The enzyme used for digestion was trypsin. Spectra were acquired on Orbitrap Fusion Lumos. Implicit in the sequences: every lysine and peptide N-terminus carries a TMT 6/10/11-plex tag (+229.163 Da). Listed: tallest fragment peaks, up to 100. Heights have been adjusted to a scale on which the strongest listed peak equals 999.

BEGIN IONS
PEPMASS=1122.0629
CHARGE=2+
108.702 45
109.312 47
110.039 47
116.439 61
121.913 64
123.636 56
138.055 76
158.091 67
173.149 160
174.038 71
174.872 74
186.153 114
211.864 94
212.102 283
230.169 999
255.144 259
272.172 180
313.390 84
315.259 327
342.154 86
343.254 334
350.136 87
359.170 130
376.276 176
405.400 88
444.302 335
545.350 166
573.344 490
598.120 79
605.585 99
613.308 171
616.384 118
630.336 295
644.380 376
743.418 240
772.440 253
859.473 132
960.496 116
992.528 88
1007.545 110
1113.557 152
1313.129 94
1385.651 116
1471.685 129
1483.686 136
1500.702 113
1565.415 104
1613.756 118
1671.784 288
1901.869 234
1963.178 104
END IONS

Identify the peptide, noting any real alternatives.
LTEAQSFDYSEIPNFPR
How sure: very strong, 99%

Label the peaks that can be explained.
230.169  cleaved tag
573.344  b(3)+
644.380  b(4)+
444.302  b(2)+
343.254  b(1)+
315.259  a(1)+
630.336  y(5)+
212.102  int. PN
255.144  y(2)-NH3+
772.440  b(5)+
743.418  y(6)+
272.172  y(2)+
613.308  y(5)-NH3+
545.350  a(3)+
1113.557  prec-NH3++
1483.686  b(11)-NH3+
859.473  b(6)+
359.170  int. PNF
1471.685  y(12)+
616.384  a(4)+
1500.702  b(11)+
350.136  int. SFD
158.091  y(1)-NH3+